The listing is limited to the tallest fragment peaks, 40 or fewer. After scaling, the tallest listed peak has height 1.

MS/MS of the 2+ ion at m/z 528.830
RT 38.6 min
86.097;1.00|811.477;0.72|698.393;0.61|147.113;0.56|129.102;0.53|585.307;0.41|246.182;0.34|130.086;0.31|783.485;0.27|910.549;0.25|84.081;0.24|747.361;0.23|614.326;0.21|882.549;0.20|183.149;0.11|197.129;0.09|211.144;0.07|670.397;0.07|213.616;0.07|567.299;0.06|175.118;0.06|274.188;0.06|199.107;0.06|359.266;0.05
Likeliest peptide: RGVANSLLVK
Confidence: 90%
Also possible: nothing close
Modified residues: none
Monoisotopic mass: 1055.6451 Da
Share of listed intensity explained: 86%
Bonds covered: 4 of 9
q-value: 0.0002
Protein: Phosphopyruvate hydratase (eno, A0ACD4B373)
Position in protein: 326-335
Observed mass: 1055.645 Da
Order not fixed by the main ion series: R1-S6
Fragment ions:
86.097;1.00 [imm L/I]|811.477;0.72 [b8+]|698.393;0.61 [b7+]|147.113;0.56 [y1+]|129.102;0.53 [y1-H2O+]|585.307;0.41 [b6+]|246.182;0.34 [y2+]|130.086;0.31 [y1-NH3+]|783.485;0.27 [a8+]|910.549;0.25 [b9+]|84.081;0.24 [imm K-NH3]|747.361;0.23 [?]|614.326;0.21 [?]|882.549;0.20 [y9-H2O+]|183.149;0.11 [?]|197.129;0.09 [?]|211.144;0.07 [?]|670.397;0.07 [a7+]|213.616;0.07 [?]|567.299;0.06 [b6-H2O+]|175.118;0.06 [?]|274.188;0.06 [?]|199.107;0.06 [?]|359.266;0.05 [y3+]

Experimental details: The material is from Microbacterium sp. The proteins were cleaved with trypsin. The instrument used was Q Exactive HF.